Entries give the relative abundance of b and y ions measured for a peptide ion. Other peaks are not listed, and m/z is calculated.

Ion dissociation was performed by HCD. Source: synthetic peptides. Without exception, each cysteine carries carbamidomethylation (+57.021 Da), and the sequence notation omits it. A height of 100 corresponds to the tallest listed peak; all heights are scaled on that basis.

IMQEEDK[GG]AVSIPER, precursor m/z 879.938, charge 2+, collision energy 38
401.214 Th, 100 y3+
601.330 Th, 58 y5+
771.436 Th, 51 y7+
1013.574 Th, 41 y8+
700.399 Th, 37 y6+
175.119 Th, 36 y1+
1257.643 Th, 29 y10+
1386.686 Th, 27 y11+
1128.601 Th, 23 y9+
514.298 Th, 17 y4+
245.132 Th, 13 b2+
373.190 Th, 10 b3+
1514.745 Th, 8 y12+
304.162 Th, 5 y2+

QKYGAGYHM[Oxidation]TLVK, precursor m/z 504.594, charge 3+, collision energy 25
628.311 Th, 100 y11++
546.779 Th, 37 y10++
147.113 Th, 25 y1+
372.707 Th, 15 y6++
482.750 Th, 10 y8++
607.348 Th, 10 y5+
692.358 Th, 10 y12++
744.407 Th, 10 y6+
683.335 Th, 8 b12++
246.181 Th, 6 y2+
518.268 Th, 6 y9++
420.224 Th, 3 b3+
454.239 Th, 3 y7++
460.313 Th, 3 y4+
633.800 Th, 3 b11++

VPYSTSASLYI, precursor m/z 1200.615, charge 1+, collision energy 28
906.457 Th, 100 b9+
706.341 Th, 71 b7+
793.373 Th, 71 b8+
1069.520 Th, 71 b10+
548.271 Th, 26 b5+
635.304 Th, 25 b6+
360.192 Th, 24 b3+
447.224 Th, 22 b4+
1101.546 Th, 22 y10+
197.128 Th, 16 b2+
295.165 Th, 9 y2+
841.430 Th, 9 y8+

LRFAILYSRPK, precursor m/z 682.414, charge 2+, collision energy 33
560.835 Th, 100 b9++
1094.636 Th, 43 y9+
244.166 Th, 31 y2+
763.446 Th, 20 y6+
270.192 Th, 18 b2+
147.113 Th, 16 y1+
650.362 Th, 15 y5+
947.567 Th, 13 y8+
876.530 Th, 11 y7+
877.529 Th, 9 b7+
714.466 Th, 8 b6+
601.382 Th, 7 b5+
487.299 Th, 6 y4+
609.361 Th, 6 b10++
625.872 Th, 5 y10++
964.561 Th, 4 b8+

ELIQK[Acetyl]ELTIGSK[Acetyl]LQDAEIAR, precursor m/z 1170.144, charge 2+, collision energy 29
1229.648 Th, 100 y11+
1342.733 Th, 27 y12+
1443.780 Th, 27 y13+
559.320 Th, 18 y5+
783.425 Th, 16 b6+
915.489 Th, 15 y8+
1172.627 Th, 15 y10+
654.382 Th, 13 b5+
802.405 Th, 13 y7+
1685.907 Th, 13 y15+
1556.864 Th, 12 y14+
246.156 Th, 11 y2+
674.347 Th, 11 y6+
359.240 Th, 9 y3+
243.134 Th, 8 b2+
175.119 Th, 7 y1+
1085.595 Th, 7 y9+
488.283 Th, 4 y4+
997.556 Th, 4 b8+
484.277 Th, 3 b4+
896.509 Th, 2 b7+

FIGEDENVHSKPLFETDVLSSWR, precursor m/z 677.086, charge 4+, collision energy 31
648.346 Th, 100 y5+
535.262 Th, 95 y4+
815.728 Th, 67 y21+++
963.489 Th, 50 y8+
747.415 Th, 48 y6+
261.160 Th, 45 b2+
862.442 Th, 45 y7+
1092.532 Th, 30 y9+
901.465 Th, 24 y15++
1239.600 Th, 23 y10+
676.846 Th, 22 y11++
448.230 Th, 21 y3+
175.119 Th, 17 y1+
725.372 Th, 14 y12++
1449.737 Th, 14 y12+
789.420 Th, 11 y13++
832.936 Th, 11 y14++
853.422 Th, 7 y22+++
361.198 Th, 6 y2+
318.181 Th, 5 b3+
715.364 Th, 5 y18+++
753.706 Th, 5 y19+++
950.999 Th, 5 y16++
979.960 Th, 5 b17++
1008.021 Th, 5 y17++
1072.542 Th, 4 y18++
1130.056 Th, 4 y19++
324.677 Th, 3 y5++
601.313 Th, 3 y15+++
733.867 Th, 3 b13++
796.720 Th, 3 y20+++
1352.684 Th, 3 y11+
672.350 Th, 2 y17+++
1029.494 Th, 2 b18++

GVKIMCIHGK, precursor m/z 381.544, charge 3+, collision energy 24
493.767 Th, 100 y8++
745.348 Th, 46 y6+
429.720 Th, 39 y7++
341.193 Th, 38 y3+
614.308 Th, 38 y5+
204.134 Th, 24 y2+
454.277 Th, 21 y4+
858.432 Th, 21 y7+
398.276 Th, 18 b4+
373.178 Th, 15 y6++
543.302 Th, 14 y9++
689.347 Th, 14 b6+
157.097 Th, 13 b2+
147.113 Th, 10 y1+
529.317 Th, 10 b5+
171.100 Th, 6 y3++
285.192 Th, 6 b3+
307.658 Th, 5 y5++
470.249 Th, 5 b8++
802.431 Th, 3 b7+
227.642 Th, 2 y4++

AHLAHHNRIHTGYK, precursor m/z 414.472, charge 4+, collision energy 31
209.103 Th, 100 b2+
563.299 Th, 75 y9++
375.869 Th, 63 y9+++
147.113 Th, 53 y1+
494.770 Th, 51 y8++
482.929 Th, 50 y12+++
421.555 Th, 41 y10+++
322.187 Th, 40 b3+
445.234 Th, 34 y11+++
528.615 Th, 28 y13+++
468.245 Th, 27 y4+
667.342 Th, 26 b6+
631.829 Th, 25 y10++
469.247 Th, 19 b8++
393.224 Th, 18 b4+
367.198 Th, 15 y3+
594.318 Th, 13 b10++
530.283 Th, 12 b5+
313.167 Th, 11 b8+++
430.231 Th, 11 b11+++
240.134 Th, 9 y6+++
310.176 Th, 9 y2+
449.238 Th, 9 b12+++
334.175 Th, 8 b6++
391.196 Th, 8 b7++
673.353 Th, 8 b12++
261.133 Th, 7 b7+++
988.532 Th, 7 y8+

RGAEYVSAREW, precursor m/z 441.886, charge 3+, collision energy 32
648.310 Th, 100 y5+
577.273 Th, 78 b5+
414.210 Th, 75 b4+
561.278 Th, 18 y4+
747.378 Th, 9 y6+
490.241 Th, 7 y3+
285.167 Th, 6 b3+
676.341 Th, 6 b6+
495.759 Th, 3 b9++
205.097 Th, 2 y1+
324.659 Th, 2 y5++

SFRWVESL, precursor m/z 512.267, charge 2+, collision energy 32
805.399 Th, 100 b6+
219.134 Th, 70 y2+
132.102 Th, 56 y1+
676.357 Th, 50 b5+
892.431 Th, 29 b7+
391.209 Th, 20 b3+
577.288 Th, 20 b4+
789.425 Th, 12 y6+
235.108 Th, 4 b2+
338.682 Th, 2 b5++
348.177 Th, 2 y3+
403.203 Th, 2 b6++
936.494 Th, 2 y7+
289.148 Th, 1 b4++
446.719 Th, 1 b7++

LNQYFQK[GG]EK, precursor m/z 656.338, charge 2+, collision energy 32
793.420 Th, 100 y5+
956.484 Th, 99 y6+
518.293 Th, 48 y3+
228.134 Th, 34 b2+
646.352 Th, 33 y4+
356.193 Th, 32 b3+
1084.542 Th, 31 y7+
147.113 Th, 11 y1+
1198.585 Th, 11 y8+
276.155 Th, 9 y2+
519.256 Th, 5 b4+
397.214 Th, 3 y5++
542.775 Th, 3 y7++
599.796 Th, 3 y8++
478.745 Th, 2 y6++
666.325 Th, 1 b5+